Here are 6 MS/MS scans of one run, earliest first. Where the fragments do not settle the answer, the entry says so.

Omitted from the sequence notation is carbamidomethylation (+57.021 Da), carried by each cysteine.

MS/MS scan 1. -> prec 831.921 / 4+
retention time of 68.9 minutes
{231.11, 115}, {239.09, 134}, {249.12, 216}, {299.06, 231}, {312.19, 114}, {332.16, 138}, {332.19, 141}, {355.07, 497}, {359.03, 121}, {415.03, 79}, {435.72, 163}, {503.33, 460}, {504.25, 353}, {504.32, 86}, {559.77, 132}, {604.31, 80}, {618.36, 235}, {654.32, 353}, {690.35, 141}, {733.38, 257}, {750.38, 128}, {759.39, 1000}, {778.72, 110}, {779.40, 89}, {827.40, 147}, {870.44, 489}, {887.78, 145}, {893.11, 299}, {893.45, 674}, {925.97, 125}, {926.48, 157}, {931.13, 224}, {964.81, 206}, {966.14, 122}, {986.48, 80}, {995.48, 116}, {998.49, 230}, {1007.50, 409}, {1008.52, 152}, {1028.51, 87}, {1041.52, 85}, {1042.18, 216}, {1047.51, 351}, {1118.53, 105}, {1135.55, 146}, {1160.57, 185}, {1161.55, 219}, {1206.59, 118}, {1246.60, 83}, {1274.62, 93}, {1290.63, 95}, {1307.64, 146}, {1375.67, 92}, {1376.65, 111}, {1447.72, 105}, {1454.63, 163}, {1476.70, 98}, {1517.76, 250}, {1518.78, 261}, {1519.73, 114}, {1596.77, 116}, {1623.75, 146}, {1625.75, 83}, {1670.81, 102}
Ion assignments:
y4: 503.33
y5 +D: 618.36
y6 +D: 733.38
y7 +H: 870.44
y7^2: 435.72
y8 +H: 1007.50
y8^2: 504.25
y9 +Q: 1135.55
y10 +A: 1206.59
y11 +T: 1307.64
y11^2: 654.32
y13 +PI: 1517.76
y13^2: 759.39
y16^2 +YGI: 925.97
y20^3: 778.72
y22^2 +FV: 1290.63
y23^3 +P: 893.11
y24^3 +N: 931.13
y25^3 +T: 964.81
y26^3 +T: 998.49
y27^3 +F: 1047.51
b3 +AIF: 332.19
y9-17: 1118.53
y9-17^2: 559.77
y13-18^2: 750.38
internal FT-18: 231.11
internal FT: 249.12
internal PIT: 312.19
y23^3 M+1: 893.45
y16^2 M+1: 926.48
y13 M+1: 1518.78
Best match: AIFTTNPFVRPDDYGIPITAQHHDDKTVR
ID confidence: 0.99

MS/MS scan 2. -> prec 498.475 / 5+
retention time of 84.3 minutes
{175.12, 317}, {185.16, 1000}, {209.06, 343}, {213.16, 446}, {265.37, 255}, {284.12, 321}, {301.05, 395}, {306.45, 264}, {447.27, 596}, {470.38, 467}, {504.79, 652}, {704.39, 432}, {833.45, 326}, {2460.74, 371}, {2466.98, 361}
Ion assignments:
y1 +R: 175.12
y8^2: 447.27
y9^2 +D: 504.79
b2 +LV: 213.16
a2: 185.16
internal DPA: 284.12
Best match: LVLDPADVKEWAAADLLAHAGRR selected as M+1
ID confidence: 0.60

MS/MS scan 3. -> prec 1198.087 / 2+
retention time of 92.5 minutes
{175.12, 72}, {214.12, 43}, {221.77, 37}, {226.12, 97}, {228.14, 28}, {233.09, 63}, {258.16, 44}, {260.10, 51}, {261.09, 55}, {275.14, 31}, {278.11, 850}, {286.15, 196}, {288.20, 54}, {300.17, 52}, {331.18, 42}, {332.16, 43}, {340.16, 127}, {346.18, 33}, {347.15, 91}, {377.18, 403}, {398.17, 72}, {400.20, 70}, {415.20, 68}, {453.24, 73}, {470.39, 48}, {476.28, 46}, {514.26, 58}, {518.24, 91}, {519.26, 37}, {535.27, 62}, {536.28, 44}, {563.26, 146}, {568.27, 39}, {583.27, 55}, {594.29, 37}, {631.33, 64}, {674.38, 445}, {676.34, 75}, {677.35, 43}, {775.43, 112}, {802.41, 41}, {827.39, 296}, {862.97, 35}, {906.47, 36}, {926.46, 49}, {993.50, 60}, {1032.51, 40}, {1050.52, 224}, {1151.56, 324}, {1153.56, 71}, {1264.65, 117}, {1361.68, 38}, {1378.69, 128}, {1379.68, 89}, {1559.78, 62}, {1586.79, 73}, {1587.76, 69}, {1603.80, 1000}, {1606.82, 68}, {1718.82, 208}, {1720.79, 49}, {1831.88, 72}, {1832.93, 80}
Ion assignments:
y1 +R: 175.12
y2 +I: 288.20
y4 +ST: 476.28
y6 +PT: 674.38
y7 +T: 775.43
y8 +M: 906.47
y9 +S: 993.50
y10 +G: 1050.52
y11 +T: 1151.56
y12 +L: 1264.65
y13 +N: 1378.69
y15 +PQ: 1603.80
y15^2: 802.41
y16 +D: 1718.82
b2 +YN: 278.11
b3 +V: 377.18
b4 +W: 563.26
b5 +L: 676.34
b15: 1720.79
y10-18: 1032.51
y13-17: 1361.68
y15-17: 1586.79
b2-18: 260.10
b2-17: 261.09
a4: 535.27
internal NV: 214.12
internal PQ: 226.12
internal NL: 228.14
internal VW-28: 258.16
internal VW: 286.15
internal WL: 300.17
internal PQN: 340.16
internal NVW: 400.20
internal WLD: 415.20
internal PQNL: 453.24
internal VWLD: 514.26
Best match: YNVWLDPQNLTGSMTPTSTIR selected as M+1
ID confidence: 0.99

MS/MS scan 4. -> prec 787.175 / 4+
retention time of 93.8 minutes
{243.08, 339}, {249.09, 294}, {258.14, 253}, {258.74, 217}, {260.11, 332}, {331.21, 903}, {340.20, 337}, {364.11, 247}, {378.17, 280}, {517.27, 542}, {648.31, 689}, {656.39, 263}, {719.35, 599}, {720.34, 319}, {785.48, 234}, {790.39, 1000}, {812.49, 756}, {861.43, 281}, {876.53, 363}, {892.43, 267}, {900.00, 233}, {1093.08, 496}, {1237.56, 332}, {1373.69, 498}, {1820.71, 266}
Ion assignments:
y3 +GVR: 331.21
y5 +AD: 517.27
y6 +M: 648.31
y7 +A: 719.35
y8 +A: 790.39
y9 +A: 861.43
b6: 656.39
b8 +GV: 812.49
b18^2: 900.00
internal AVS: 258.14
Best match: AKTELLGVPPALIETHGAVSAEVAAAMADGVR selected as M+1
ID confidence: 0.90

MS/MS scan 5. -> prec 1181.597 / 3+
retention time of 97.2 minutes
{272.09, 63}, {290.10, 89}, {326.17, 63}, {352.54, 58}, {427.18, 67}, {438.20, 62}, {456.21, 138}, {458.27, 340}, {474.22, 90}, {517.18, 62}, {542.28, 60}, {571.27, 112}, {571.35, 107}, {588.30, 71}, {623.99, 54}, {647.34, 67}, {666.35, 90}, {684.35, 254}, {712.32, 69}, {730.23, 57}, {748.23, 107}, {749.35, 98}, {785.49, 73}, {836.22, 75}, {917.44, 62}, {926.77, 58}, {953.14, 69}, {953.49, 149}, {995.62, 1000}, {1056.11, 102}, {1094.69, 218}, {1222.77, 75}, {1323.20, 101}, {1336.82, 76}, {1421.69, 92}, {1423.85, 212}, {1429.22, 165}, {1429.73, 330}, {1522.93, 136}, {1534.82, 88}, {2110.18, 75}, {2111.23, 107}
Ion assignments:
y4: 458.27
y5 +I: 571.35
y7 +TL: 785.49
y9 +PL: 995.62
y10 +V: 1094.69
y11 +K: 1222.77
y12 +N: 1336.82
y13 +S: 1423.85
y14 +V: 1522.93
y24^2: 1323.20
y26^2 +PD: 1429.22
b5: 474.22
b6 +P: 571.27
b7 +L: 684.35
b5-18: 456.21
b7-18: 666.35
internal SSD-18: 272.09
internal SSD: 290.10
internal DPL: 326.17
internal PVEYV: 588.30
y26^2 M+1: 1429.73
Best match: LASSDPLPDGSCCAPVEYVVSNKVPLTLIPSVR selected as M+2
ID confidence: 0.90

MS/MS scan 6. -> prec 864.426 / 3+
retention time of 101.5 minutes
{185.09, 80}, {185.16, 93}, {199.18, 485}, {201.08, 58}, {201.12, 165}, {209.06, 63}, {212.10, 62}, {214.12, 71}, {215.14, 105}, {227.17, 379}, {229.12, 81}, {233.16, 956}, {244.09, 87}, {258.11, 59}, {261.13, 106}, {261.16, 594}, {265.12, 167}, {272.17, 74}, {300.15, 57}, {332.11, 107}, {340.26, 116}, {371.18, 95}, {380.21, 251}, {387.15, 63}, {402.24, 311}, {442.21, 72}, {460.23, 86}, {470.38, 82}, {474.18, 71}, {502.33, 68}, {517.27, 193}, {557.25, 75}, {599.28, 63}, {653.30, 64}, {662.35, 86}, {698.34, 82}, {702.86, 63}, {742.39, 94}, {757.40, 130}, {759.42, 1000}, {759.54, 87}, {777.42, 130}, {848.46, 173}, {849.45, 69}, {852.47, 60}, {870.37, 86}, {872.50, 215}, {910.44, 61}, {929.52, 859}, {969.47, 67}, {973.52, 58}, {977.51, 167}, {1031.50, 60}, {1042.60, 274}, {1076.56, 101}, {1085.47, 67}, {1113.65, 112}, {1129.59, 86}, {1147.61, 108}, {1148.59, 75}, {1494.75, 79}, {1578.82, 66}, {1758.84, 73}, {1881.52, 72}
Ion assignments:
y4: 402.24
y5 +N(+0.98): 517.27
y7 +FL: 777.42
y8 +A: 848.46
y9 +E: 977.51
y10 +V: 1076.56
y11 +A: 1147.61
b5: 460.23
y11-18: 1129.59
b5-18: 442.21
b12-17: 1085.47
Best match: IGGTMPAAM(+15.99)NAANEVAVEAFLN(+0.98)GGIR
ID confidence: 0.85

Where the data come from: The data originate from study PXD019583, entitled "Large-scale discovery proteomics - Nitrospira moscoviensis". Sample: Nitrospira moscoviensis. The sample: run type: fraction series; strain: M-1; genome: NZ_CP011801.1; material: cells; medium: NOB mineral salts medium with nitrite; setting: membrane bioreactor, steady state; extract: soluble protein fraction, high pH reversed-phase fractionated; fraction: high pH fraction 7. The digesting enzyme was trypsin. Measurements were performed with Q Exactive as the instrument.